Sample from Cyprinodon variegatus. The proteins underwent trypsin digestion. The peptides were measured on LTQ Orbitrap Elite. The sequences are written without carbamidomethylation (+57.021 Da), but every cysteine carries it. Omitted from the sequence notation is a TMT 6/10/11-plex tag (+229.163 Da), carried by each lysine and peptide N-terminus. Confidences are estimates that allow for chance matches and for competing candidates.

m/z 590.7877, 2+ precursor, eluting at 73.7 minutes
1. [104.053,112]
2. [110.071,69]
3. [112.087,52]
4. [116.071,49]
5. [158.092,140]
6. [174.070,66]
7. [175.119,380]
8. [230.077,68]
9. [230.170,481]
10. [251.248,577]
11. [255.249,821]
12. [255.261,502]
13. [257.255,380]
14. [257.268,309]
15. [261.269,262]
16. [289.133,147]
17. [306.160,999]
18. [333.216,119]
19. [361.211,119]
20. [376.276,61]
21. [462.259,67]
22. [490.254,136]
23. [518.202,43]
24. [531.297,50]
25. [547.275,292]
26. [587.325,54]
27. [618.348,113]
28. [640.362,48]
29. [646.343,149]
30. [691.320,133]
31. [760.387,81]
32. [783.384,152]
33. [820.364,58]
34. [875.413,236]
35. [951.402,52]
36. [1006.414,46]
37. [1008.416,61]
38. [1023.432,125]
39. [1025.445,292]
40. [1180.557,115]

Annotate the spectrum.
imm. M (104.053), imm. R-NH3 (112.087), y(1)-NH3 (158.092), y(1) (175.119), int. ND (230.077), whole tag (230.170), y(2)-NH3 (289.133), y(2) (306.160), a(1) (333.216), b(1) (361.211), a(2) (462.259), b(2) (490.254), y(4)-NH3 (518.202), b(3) (547.275), a(4) (618.348), b(4) (646.343), y(6) (691.320), b(5) (760.387), y(7) (820.364), b(6) (875.413)

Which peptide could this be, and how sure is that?
* MEGVNDMR (confidence 0.99)

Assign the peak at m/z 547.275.
That's b(3) at m/z 547.275, in other words the first 3 residues (MEG), charge 1+.

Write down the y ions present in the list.
y1, y2, y6 and y7.